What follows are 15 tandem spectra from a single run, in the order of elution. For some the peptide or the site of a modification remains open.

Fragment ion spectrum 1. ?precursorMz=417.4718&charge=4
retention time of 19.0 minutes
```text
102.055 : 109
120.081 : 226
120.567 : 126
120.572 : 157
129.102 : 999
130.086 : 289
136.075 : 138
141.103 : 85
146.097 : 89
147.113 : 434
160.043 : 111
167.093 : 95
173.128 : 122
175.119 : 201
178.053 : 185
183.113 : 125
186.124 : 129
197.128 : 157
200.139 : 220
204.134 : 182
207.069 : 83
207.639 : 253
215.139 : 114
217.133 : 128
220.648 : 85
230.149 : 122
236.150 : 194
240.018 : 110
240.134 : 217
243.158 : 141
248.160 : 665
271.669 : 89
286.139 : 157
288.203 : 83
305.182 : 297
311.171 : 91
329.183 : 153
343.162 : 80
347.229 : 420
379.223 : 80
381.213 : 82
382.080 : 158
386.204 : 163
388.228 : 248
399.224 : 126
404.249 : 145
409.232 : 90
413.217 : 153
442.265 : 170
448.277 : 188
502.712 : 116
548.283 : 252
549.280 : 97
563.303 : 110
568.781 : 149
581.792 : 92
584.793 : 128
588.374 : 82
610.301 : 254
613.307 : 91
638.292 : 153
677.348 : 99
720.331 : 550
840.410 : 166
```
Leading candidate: AKEIAEK(+57.02)YNDTVTK
Match confidence: tentative
Runners-up: AKEIAE(+57.02)KYNDTVTK, speculative
Precursor neutral mass: 1665.858 Da
Interpreted peaks under the best match: 129.102: y1-H2O, 248.160: y2, 147.113: y1, 347.229: y3, 130.086: y1-NH3, 610.301: b10++, 200.139: b2, 448.277: y4, 442.265: b4, 840.410: y7, 386.204: int. AEK(+57.02), 413.217: precursor-NH3++++, 329.183: b3, 568.781: y9-H2O++, 136.075: immonium Y, 183.113: b2-NH3, 230.149: y2-H2O, 563.303: y5, 102.055: immonium E, 677.348: y6, 613.307: y10++, 311.171: b3-H2O

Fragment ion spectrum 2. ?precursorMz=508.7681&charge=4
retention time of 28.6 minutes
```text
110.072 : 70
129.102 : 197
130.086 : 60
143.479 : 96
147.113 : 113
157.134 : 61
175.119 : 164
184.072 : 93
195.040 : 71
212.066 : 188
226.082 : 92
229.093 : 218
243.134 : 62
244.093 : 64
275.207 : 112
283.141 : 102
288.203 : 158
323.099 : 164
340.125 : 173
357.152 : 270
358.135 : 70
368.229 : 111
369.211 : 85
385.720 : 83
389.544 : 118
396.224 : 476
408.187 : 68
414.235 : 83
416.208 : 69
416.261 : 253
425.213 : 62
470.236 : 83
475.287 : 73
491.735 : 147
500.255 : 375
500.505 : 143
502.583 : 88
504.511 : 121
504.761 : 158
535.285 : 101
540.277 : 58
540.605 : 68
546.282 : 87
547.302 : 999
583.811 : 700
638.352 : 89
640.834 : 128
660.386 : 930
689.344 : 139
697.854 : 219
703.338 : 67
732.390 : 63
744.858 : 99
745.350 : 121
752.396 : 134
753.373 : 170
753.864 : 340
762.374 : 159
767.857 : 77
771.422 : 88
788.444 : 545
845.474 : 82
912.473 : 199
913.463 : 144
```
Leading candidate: QTAIIE(-18.01)NNPSHLEQAEKK
Match confidence: fair
Runners-up: QT(-18.01)AIIENNPSHLEQAEKK, speculative
Protein's organism: Caenorhabditis elegans | Precursor neutral mass: 2031.043 Da
Interpreted peaks under the best match: 583.811: y10++, 396.224: b4-H2O, 697.854: y12++, 129.102: y1-H2O, 340.125: int. E(-18.01)NN, 753.373: y13++, 504.761: precursor-NH3++++ iso1, 689.344: y12-NH3++, 752.396: b7, 640.834: y11++, 504.511: precursor-NH3++++, 389.544: y10+++, 147.113: y1, 275.207: y2, 283.141: b3-H2O, 535.285: y9++, 744.858: y13-NH3++, 638.352: b6, 502.583: y13+++, 414.235: b4, 845.474: y7, 475.287: y4, 110.072: immonium H, 732.390: y6, 130.086: y1-NH3, 540.277: y14+++

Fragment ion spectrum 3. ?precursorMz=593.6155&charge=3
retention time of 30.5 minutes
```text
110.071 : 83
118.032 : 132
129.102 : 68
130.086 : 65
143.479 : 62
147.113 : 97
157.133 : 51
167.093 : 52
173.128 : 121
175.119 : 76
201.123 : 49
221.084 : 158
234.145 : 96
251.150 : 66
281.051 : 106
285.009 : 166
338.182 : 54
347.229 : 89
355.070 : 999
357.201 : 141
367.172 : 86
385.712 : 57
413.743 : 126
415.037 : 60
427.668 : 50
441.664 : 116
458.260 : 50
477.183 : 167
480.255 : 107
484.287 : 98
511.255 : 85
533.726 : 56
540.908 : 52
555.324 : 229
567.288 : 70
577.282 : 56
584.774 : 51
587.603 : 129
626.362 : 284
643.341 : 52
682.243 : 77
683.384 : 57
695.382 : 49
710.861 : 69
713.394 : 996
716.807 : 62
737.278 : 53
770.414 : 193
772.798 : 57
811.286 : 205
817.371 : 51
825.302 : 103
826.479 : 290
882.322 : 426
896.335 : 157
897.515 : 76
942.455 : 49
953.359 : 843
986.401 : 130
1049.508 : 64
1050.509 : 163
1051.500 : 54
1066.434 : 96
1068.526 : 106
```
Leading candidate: DDQH(+57.02)EEAALSAAHLSK
Match confidence: tentative
Runners-up: DDQHE(+57.02)EAALSAAHLSK, speculative
Precursor neutral mass: 1777.825 Da
Interpreted peaks under the best match: 713.394: y7, 953.359: b8, 882.322: b7, 826.479: y8, 626.362: y6, 555.324: y5, 811.286: b6, 477.183: b8++, 357.201: y7++, 413.743: y8++, 173.128: int. LS-CO, 441.664: b7++, 484.287: y4, 147.113: y1, 234.145: y2, 1066.434: b9, 347.229: y3, 367.172: int. SAAH, 110.071: immonium H, 682.243: b5, 897.515: y9, 710.861: y13++, 129.102: y1-H2O, 251.150: int. HL, 130.086: y1-NH3, 716.807: b13++, 533.726: b9++, 338.182: int. HLS, 201.123: int. LS, 695.382: y7-H2O

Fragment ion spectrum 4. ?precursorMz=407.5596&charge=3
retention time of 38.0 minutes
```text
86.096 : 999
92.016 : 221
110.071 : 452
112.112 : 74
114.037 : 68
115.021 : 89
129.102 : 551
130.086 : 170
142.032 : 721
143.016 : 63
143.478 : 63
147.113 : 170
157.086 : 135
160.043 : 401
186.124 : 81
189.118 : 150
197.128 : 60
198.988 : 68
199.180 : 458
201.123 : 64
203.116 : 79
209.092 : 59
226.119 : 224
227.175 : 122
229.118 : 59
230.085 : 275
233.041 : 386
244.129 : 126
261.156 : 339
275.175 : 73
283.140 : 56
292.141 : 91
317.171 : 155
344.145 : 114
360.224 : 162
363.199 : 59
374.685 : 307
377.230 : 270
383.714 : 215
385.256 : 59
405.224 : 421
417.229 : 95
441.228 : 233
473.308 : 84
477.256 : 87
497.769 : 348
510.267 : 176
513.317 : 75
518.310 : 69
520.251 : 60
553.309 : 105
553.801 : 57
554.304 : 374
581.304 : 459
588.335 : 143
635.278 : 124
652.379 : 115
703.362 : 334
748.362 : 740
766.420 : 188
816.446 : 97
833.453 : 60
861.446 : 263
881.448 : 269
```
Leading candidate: (+26.02)-IGAHIDDIVNK
Match confidence: good
Modifications: an acetaldehyde adduct on the N-terminus | Calculated mass: 1219.6561 Da | Error: +0.7 ppm | Bonds covered: 9 of 10 | Protein's organism: Caenorhabditis elegans | Precursor neutral mass: 1219.657 Da
Interpreted peaks: 86.096: immonium L/I, 748.362: b7, 129.102: y1-H2O, 110.071: immonium H, 405.224: b4, 261.156: y2, 703.362: y6, 374.685: b7++, 377.230: a4, 861.446: b8, 147.113: y1, 130.086: y1-NH3, 360.224: y3, 317.171: b6++, 588.335: y5, 244.129: y2-NH3, 344.145: int. IDD, 816.446: y7, 477.256: y8++, 473.308: y4, 203.116: b4++, 112.112: a1, 518.310: b5, 201.123: int. ID-CO, 197.128: b2, 833.453: a8, 229.118: int. ID

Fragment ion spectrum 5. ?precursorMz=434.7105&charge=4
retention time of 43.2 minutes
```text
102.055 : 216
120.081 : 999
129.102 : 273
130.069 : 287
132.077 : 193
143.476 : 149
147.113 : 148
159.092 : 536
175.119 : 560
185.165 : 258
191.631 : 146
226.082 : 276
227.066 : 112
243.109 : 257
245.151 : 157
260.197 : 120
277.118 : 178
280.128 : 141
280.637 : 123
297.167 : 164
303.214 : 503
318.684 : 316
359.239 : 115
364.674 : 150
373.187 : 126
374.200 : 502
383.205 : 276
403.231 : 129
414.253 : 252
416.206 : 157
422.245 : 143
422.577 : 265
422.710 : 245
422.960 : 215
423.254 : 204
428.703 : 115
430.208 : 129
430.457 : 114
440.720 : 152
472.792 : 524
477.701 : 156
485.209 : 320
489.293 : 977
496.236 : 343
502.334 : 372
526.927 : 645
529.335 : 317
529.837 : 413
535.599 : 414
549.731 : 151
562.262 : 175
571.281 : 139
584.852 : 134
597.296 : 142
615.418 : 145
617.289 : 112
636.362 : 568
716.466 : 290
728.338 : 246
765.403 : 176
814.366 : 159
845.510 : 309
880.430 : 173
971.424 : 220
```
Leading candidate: (+26.02)-MGRIEDQDEFWKR
Match confidence: fair
Precursor neutral mass: 1734.813 Da
Interpreted peaks: 120.081: immonium F, 489.293: y3, 526.927: y12+++, 636.362: y4, 175.119: y1, 159.092: immonium W, 303.214: y2, 374.200: y5-H2O++, 496.236: y7-NH3++, 318.684: y4++, 130.069: a1, 383.205: y5++, 728.338: b6, 971.424: b8, 102.055: immonium E, 277.118: int. EF, 765.403: y5, 562.262: y8++, 880.430: y6, 245.151: y3++, 477.701: b8-NH3++, 440.720: y6++, 364.674: b6++, 430.208: precursor-H2O++++, 428.703: b7++, 430.457: precursor-NH3++++

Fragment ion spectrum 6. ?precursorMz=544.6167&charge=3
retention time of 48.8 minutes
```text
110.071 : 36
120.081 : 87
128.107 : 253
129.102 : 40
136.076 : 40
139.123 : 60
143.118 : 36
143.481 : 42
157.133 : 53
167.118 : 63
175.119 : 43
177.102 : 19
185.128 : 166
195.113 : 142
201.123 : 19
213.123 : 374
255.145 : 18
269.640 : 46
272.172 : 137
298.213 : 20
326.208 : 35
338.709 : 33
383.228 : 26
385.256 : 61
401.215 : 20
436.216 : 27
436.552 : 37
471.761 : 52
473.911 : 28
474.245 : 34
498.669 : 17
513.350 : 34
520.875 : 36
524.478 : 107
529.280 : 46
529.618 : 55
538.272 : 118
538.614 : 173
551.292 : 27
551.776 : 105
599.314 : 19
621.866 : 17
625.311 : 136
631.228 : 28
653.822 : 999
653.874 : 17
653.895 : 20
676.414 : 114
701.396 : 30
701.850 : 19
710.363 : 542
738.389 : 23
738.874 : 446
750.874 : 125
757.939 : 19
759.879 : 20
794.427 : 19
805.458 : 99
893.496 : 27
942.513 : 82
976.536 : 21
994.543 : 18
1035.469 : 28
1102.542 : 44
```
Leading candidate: (+42.01)-IGIGFC(+57.02)HEYKLPR
Match confidence: good
Modifications: acetylation on the N-terminus and carbamidomethylation on C6 | Chemical formula: C75H114N20O19S | Calculated mass: 1630.8290 Da | Error: -0.4 ppm | Bonds covered: 12 of 12 | Protein's organism: Caenorhabditis elegans | Precursor neutral mass: 1630.828 Da
Interpreted peaks: 653.822: y10++, 710.363: y11++, 738.874: y12++, 213.123: b2, 128.107: a1, 538.614: precursor-H2O+++, 185.128: a2, 195.113: b2-H2O, 272.172: y2, 625.311: y9++, 676.414: y5, 551.776: y8++, 805.458: y6, 120.081: immonium F, 942.513: y7, 385.256: y3, 471.761: y7++, 1102.542: y8, 175.119: y1, 136.076: immonium Y, 436.552: y10+++ iso1, 110.071: immonium H, 326.208: b3, 474.245: y11+++ iso1, 513.350: y4, 338.709: y5++, 473.911: y11+++, 436.216: y10+++, 383.228: b4, 298.213: a3, 701.850: y11-NH3++, 255.145: y2-NH3

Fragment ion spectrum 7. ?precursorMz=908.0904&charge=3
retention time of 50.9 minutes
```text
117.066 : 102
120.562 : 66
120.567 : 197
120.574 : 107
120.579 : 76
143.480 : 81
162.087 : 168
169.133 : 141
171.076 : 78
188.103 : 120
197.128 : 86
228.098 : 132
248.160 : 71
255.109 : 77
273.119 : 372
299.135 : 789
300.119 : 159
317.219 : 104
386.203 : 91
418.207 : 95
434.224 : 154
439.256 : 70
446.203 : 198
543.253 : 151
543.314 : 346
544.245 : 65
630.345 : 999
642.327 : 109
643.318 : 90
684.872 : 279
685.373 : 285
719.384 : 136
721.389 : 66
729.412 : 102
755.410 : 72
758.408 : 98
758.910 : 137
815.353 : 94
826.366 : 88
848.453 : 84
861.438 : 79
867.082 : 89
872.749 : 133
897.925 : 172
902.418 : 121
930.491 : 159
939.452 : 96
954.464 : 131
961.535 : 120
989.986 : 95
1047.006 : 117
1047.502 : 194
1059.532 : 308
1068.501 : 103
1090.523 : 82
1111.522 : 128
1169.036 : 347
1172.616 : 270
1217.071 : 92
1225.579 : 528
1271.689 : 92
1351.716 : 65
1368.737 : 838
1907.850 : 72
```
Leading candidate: (+57.02)-SQLDENAIDEQESYRNMVPEIGK
Match confidence: speculative
Precursor neutral mass: 2721.249 Da
Interpreted peaks: 1225.579: y21++, 273.119: b2, 1169.036: y20++, 543.314: y5, 1047.502: y18++ iso1, 897.925: y15++, 954.464: y16++, 1111.522: y19++, 902.418: precursor-NH3+++, 1047.006: y18++, 317.219: y3, 117.066: a1, 989.986: y17++, 815.353: b7, 1217.071: y21-NH3++, 386.203: b3, 255.109: b2-H2O, 755.410: y7-H2O, 439.256: int. VPEI

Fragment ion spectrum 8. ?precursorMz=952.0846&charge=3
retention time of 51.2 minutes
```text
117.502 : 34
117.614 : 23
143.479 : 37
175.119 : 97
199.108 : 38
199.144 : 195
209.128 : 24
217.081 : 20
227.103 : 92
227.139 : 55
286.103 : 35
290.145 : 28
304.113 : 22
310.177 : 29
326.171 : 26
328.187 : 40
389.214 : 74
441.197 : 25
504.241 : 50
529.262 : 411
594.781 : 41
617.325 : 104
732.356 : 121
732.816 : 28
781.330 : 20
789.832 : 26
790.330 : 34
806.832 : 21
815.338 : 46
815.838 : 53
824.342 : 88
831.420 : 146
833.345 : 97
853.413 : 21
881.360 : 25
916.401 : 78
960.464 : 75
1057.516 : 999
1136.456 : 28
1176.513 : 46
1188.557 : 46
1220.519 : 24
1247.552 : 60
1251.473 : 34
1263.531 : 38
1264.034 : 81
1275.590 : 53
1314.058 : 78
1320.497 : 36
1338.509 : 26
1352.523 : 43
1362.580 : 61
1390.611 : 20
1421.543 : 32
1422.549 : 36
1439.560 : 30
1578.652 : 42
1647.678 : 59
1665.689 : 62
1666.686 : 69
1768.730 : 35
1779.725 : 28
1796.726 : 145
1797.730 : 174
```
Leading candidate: (+43.01)-ALTSDDDRPYADTDSMPEVDLDVDR
Match confidence: good
Modifications: carbamylation on the N-terminus | Chemical formula: C116H180N32O50S | Calculated mass: 2853.2247 Da | Error: +2.6 ppm | Bonds covered: 14 of 24 | Protein's organism: Caenorhabditis elegans | Precursor neutral mass: 2853.232 Da
Interpreted peaks: 1057.516: y9, 529.262: y9++, 1797.730: b16, 831.420: y7, 732.356: y6, 617.325: y5, 175.119: y1, 227.103: int. PE, 1264.034: y22++ iso1, 1314.058: y23++, 960.464: y8, 389.214: y3, 1666.686: b15, 1275.590: y11, 504.241: y4, 1188.557: y10, 594.781: y10++, 328.187: int. VDL, 1263.531: y22++, 199.108: int. PE-CO, 286.103: int. TSD-H2O, 790.330: b14++, 1779.725: b16-H2O, 732.816: b13++, 290.145: y2, 326.171: int. PEV, 441.197: int. PEVD, 304.113: int. TSD, 217.081: int. DT, 781.330: b14-H2O++, 1390.611: y12

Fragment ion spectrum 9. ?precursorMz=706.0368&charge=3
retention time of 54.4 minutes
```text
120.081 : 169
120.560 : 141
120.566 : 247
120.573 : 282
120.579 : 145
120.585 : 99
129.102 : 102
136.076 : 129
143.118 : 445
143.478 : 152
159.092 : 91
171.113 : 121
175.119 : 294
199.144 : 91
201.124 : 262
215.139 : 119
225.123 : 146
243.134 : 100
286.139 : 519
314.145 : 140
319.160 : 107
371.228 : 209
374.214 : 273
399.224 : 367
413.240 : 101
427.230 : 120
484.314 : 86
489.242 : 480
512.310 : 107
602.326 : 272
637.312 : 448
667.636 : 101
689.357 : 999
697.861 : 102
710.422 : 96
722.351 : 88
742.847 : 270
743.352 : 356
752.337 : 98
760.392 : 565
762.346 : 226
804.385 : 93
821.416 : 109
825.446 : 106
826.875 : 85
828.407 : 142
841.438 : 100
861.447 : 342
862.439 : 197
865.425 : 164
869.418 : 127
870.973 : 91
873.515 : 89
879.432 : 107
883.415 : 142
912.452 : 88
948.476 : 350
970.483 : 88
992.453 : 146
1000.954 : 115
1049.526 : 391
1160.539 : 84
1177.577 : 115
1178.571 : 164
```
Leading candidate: GIDIINAQLQTSTASIDAQR with an M+1 precursor
Match confidence: tentative
Runners-up: GIDIINAQLQ(+0.98)TSTASIDAQR, speculative
Protein's organism: Caenorhabditis elegans | Precursor neutral mass: 2115.089 Da (M+1 peak)
Interpreted peaks under the best match: 689.357: y6, 760.392: y7, 286.139: b3, 489.242: y4, 143.118: a2, 1049.526: y10, 399.224: b4, 948.476: y9, 861.447: y8, 175.119: y1, 374.214: y3, 602.326: y5, 201.124: int. SI, 371.228: a4, 1178.571: y11 iso1, 314.145: int. NAQ, 171.113: b2, 427.230: int. INAQ, 1177.577: y11, 512.310: b5, 825.446: b8, 484.314: a5

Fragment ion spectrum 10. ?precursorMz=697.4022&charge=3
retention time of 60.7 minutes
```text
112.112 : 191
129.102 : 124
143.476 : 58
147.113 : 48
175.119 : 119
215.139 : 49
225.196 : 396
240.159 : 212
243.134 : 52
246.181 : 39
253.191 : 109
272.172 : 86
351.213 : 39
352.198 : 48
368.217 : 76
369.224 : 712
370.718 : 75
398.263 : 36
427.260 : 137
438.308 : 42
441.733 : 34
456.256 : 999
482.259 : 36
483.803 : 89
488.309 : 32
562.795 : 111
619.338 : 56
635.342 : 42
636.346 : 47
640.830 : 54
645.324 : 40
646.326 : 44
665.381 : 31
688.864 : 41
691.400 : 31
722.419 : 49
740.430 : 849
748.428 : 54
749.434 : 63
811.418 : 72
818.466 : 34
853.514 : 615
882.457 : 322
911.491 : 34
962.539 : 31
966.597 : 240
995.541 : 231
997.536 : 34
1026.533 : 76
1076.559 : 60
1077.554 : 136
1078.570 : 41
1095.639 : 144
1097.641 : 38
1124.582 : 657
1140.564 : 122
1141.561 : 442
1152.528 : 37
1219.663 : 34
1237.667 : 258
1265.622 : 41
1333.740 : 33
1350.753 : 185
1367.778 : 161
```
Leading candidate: KKPLVEEDALEILK(+27.99)SPPR
Match confidence: speculative
Runners-up: K(+27.99)KPLVEEDALEILKSPPR, speculative
Precursor neutral mass: 2089.185 Da
Interpreted peaks under the best match: 456.256: y4, 369.224: y3, 129.102: b2++, 175.119: y1, 272.172: y2, 352.198: y3-NH3, 438.308: int. KPLV, 351.213: y3-H2O, 691.400: precursor-H2O+++

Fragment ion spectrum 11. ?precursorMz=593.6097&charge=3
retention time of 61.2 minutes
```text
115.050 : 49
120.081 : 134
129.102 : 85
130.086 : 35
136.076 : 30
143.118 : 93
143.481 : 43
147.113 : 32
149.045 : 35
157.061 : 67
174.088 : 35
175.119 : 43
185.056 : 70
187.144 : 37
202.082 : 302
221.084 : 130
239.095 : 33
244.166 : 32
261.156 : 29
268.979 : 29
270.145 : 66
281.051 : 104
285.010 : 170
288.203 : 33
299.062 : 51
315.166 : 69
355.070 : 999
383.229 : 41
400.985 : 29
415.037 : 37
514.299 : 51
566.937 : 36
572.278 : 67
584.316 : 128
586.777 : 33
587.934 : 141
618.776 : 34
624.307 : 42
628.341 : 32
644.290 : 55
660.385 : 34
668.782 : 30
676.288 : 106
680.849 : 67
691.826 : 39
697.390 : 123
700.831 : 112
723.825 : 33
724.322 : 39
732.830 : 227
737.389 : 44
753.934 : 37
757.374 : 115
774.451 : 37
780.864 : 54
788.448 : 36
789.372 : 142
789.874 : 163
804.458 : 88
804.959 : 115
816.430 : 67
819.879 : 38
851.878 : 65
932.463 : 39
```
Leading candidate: SNILDSIC(+57.02)FIM(+15.99)GINK, carrying a calcium ion in place of two protons (+37.947 Da) at an undetermined site
Match confidence: speculative
Precursor neutral mass: 1777.807 Da
Interpreted peaks: 202.082: b2, 732.830: y12++, 789.874: y13++ iso1, 789.372: y13++, 587.934: precursor-NH3+++, 120.081: immonium F, 757.374: y13-CH4SO++, 700.831: y12-CH4SO++, 676.288: y11++, 129.102: y1-H2O, 185.056: b2-NH3, 315.166: b3, 572.278: precursor-CH4SO+++, 644.290: y11-CH4SO++, 780.864: y13-NH3++, 514.299: y5-CH4SO, 724.322: y12-NH3++, 774.451: y7-CH4SO, 130.086: y1-NH3, 174.088: a2, 723.825: y12-H2O++, 147.113: y1, 261.156: y2

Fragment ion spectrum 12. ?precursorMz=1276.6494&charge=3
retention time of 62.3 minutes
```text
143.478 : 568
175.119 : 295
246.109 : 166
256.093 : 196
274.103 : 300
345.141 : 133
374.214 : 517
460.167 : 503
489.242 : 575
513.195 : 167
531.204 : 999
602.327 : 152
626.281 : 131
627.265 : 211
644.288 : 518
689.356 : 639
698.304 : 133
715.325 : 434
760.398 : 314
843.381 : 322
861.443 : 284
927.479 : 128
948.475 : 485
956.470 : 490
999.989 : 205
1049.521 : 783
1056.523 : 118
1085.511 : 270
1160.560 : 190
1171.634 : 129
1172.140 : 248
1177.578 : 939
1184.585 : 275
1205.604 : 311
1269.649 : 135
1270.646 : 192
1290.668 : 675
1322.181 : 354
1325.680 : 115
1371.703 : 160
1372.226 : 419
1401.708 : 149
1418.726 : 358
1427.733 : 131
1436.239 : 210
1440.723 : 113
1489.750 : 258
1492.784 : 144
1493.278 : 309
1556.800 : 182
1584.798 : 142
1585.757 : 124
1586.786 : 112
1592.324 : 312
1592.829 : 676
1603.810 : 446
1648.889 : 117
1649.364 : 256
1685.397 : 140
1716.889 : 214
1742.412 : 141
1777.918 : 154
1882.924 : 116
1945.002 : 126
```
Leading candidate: no peptide assigned
Precursor neutral mass: 3826.926 Da

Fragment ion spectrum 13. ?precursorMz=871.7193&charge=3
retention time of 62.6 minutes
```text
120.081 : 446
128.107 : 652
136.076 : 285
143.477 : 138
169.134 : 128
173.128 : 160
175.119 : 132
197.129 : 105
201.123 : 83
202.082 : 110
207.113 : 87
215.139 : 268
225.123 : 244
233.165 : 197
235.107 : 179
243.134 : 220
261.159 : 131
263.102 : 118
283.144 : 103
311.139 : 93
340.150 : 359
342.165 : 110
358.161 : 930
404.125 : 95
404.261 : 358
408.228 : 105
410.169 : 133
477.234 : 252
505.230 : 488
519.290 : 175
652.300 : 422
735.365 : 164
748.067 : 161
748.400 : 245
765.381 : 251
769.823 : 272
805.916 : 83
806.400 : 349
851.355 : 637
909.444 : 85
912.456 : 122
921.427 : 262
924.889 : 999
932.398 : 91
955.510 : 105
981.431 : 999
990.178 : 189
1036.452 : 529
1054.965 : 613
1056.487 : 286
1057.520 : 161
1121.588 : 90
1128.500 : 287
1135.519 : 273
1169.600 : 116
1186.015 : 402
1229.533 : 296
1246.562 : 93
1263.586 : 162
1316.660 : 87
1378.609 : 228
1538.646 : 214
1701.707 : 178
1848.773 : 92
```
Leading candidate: (+42.01)-ISDFFLFYC(+57.02)DQVDDATDDTRK
Match confidence: good
Modifications: acetylation on the N-terminus and carbamidomethylation on C9 | Chemical formula: C115H165N27O41S | Calculated mass: 2612.1377 Da | Error: -0.6 ppm | Bonds covered: 17 of 20 | Protein's organism: Caenorhabditis elegans | Precursor neutral mass: 2612.136 Da
Interpreted peaks: 924.889: y15++, 981.431: y16++, 358.161: b3, 128.107: a1, 851.355: y14++, 1054.965: y17++, 1036.452: y9, 505.230: b4, 120.081: immonium F, 652.300: b5, 1186.015: y19++, 340.150: b3-H2O, 404.261: y3, 806.400: y7, 1229.533: y20++, 1128.500: y18++, 136.076: immonium Y, 1135.519: y10, 769.823: y13++, 215.139: a2, 921.427: y8, 477.234: a4, 765.381: b6, 225.123: b2-H2O, 1378.609: y12, 243.134: b2, 1538.646: y13, 233.165: int. FL-CO, 235.107: int. DF-CO, 1701.707: y14, 519.290: y4, 735.365: y6, 1263.586: y11, 410.169: int. DFF, 261.159: int. FL, 912.456: b7, 263.102: int. DF, 408.228: int. FFL, 283.144: int. FY-CO, 404.125: int. C(+57.02)DQ, 1246.562: y11-NH3, 311.139: int. FY, 1848.773: y15

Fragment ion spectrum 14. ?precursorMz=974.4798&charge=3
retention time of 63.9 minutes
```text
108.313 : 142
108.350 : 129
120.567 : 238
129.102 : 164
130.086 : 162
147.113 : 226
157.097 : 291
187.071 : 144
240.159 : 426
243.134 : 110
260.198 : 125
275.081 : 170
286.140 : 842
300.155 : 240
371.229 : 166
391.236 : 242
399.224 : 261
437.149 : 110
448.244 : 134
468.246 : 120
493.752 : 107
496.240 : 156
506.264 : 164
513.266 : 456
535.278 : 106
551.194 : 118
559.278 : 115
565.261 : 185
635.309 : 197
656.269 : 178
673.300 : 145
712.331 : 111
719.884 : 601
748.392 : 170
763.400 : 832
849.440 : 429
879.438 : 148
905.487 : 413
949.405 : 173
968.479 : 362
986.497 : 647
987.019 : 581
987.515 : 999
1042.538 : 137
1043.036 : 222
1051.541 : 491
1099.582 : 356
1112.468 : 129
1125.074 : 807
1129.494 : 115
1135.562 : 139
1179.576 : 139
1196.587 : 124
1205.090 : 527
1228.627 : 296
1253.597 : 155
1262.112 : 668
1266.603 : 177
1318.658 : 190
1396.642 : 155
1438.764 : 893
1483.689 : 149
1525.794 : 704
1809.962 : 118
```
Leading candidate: (+27.99)-KVGELNC(+57.02)FEYKSPLEIHTIEDMIK
Match confidence: tentative
Runners-up: KVGELNC(+57.02)FEYK(+27.99)SPLEIHTIEDMIK, tentative
Protein's organism: Caenorhabditis elegans | Precursor neutral mass: 2920.418 Da
Interpreted peaks under the best match: 1438.764: y12, 286.140: int. VGE, 763.400: y13++, 1525.794: y13, 986.497: y8, 719.884: y12++, 849.440: y7, 968.479: b16++, 1099.582: y9, 1228.627: y10, 157.097: b1, 399.224: int. VGEL, 391.236: y3, 300.155: int. GEL, 147.113: y1, 635.309: y5, 748.392: y6, 506.264: y4, 129.102: a1, 130.086: y1-NH3, 1483.689: b12, 1135.562: b19-NH3++, 260.198: y2, 551.194: int. NC(+57.02)FE, 437.149: int. C(+57.02)FE, 493.752: y8++

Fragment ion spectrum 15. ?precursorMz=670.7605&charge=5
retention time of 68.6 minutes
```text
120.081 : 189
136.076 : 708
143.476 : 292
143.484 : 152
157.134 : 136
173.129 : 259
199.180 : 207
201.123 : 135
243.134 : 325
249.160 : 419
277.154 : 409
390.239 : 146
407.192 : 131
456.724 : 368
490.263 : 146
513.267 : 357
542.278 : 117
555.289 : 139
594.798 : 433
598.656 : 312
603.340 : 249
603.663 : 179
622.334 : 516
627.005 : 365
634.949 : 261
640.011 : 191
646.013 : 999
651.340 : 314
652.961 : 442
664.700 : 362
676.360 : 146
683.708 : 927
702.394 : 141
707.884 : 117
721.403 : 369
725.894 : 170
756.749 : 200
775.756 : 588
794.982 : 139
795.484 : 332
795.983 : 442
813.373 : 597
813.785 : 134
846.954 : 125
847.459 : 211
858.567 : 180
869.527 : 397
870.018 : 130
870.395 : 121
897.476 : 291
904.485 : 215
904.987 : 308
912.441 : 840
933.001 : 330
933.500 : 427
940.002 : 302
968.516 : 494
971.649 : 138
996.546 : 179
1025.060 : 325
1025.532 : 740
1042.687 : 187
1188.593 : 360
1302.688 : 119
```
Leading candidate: DRPSVEEVIYLLAATELVH(+57.02)VDSDKNKVPR
Match confidence: speculative
Runners-up: DRPSVEEVIYLLAATELVHVDSDK(+57.02)NKVPR, speculative; DRPSVEEVIYLLAATELVHVDSDKNK(+57.02)VPR, speculative
Precursor neutral mass: 3348.766 Da
Interpreted peaks under the best match: 646.013: y17+++, 683.708: y18+++, 912.441: b8, 1025.532: b9, 136.076: immonium Y, 813.373: b7, 775.756: y20+++, 622.334: y16+++, 968.516: y17++, 594.798: b10++, 933.500: y16++ iso1, 249.160: int. IY-CO, 277.154: int. IY, 721.403: y19+++, 456.724: b8++, 1188.593: b10, 513.267: b9++, 933.001: y16++, 243.134: int. EL, 1025.060: y18++, 651.340: b11++, 598.656: y15+++, 897.476: y15++, 847.459: y14++ iso1, 725.894: y12++, 676.360: y11++, 390.239: int. IYL, 555.289: b5, 407.192: b7++, 846.954: y14++, 707.884: b12++

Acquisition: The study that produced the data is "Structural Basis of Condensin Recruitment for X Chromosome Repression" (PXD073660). Species of origin: Caenorhabditis elegans. Experimental condition: treatment: BS3 cross-linking; dose: 0.5 mM BS3; extract: in-gel trypsin digest of cross-linked bands. Proteins were digested with trypsin. Measurements were performed with Orbitrap Ascend as the instrument.